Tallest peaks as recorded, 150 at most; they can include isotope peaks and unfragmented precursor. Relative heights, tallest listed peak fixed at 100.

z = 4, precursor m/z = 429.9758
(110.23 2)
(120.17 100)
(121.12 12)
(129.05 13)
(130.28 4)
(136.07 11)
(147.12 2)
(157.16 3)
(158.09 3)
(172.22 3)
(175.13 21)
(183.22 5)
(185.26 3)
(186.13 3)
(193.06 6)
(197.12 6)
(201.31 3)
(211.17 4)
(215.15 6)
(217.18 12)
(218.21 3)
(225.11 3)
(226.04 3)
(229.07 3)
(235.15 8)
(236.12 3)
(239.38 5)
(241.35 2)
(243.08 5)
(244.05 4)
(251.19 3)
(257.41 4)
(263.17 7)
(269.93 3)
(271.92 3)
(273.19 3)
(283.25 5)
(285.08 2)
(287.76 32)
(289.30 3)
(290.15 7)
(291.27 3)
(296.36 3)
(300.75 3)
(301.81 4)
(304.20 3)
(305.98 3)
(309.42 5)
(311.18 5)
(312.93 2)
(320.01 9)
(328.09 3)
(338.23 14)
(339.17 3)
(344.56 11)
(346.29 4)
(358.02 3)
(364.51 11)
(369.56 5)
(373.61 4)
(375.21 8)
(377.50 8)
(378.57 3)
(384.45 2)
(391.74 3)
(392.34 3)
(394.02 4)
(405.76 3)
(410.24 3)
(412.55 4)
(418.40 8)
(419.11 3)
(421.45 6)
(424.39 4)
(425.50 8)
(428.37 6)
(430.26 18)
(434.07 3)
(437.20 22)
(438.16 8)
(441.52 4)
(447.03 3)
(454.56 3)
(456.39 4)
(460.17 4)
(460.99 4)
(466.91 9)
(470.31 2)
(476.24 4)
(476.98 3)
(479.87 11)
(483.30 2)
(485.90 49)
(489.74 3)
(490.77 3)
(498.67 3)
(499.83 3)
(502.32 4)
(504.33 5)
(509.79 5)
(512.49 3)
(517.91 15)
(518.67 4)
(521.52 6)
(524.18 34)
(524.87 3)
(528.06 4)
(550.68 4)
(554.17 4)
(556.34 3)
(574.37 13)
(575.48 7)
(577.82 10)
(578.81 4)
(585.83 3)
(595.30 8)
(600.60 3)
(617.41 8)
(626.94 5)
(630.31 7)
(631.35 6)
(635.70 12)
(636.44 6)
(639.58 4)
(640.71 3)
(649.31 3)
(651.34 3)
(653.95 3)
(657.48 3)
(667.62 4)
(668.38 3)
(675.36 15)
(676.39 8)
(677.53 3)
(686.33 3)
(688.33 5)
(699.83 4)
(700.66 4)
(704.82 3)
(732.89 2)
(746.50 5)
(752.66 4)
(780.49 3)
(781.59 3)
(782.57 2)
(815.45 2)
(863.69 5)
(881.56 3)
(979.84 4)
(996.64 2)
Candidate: FDGKDRPLLTHFDR (99%)
Modified residues: none | Elemental formula: C77H117N23O22 | Calculated monoisotopic mass: 1715.8744 Da | Bonds covered: 10 of 13 | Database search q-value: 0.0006
Fragment ions: y1+ at 175.13, y2+ at 290.15, y3+ at 437.20, y4+ at 574.37, y4++ at 287.76, y5+ at 675.36, y5++ at 338.23, y9++ at 577.82, y10++ at 635.70, y11+++ at 466.91, y12+++ at 485.90, y13+++ at 524.18, b2+ at 263.17, b3+ at 320.01, a2+ at 235.15, prec-H2O++++ at 425.50, Imm-F at 120.17, y3+ M+1 at 438.16, y5+ M+1 at 676.39

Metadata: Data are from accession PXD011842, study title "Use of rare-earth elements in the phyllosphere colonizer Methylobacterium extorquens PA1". The sample comes from Methylorubrum extorquens PA1. Sample details: strain: PA1; material: bacterial cells; setting: in planta (Arabidopsis thaliana phyllosphere). Cleavage enzyme: trypsin. Measured on Orbitrap Fusion (HCD). The fragment scans are low resolution (about ±0.5 m/z).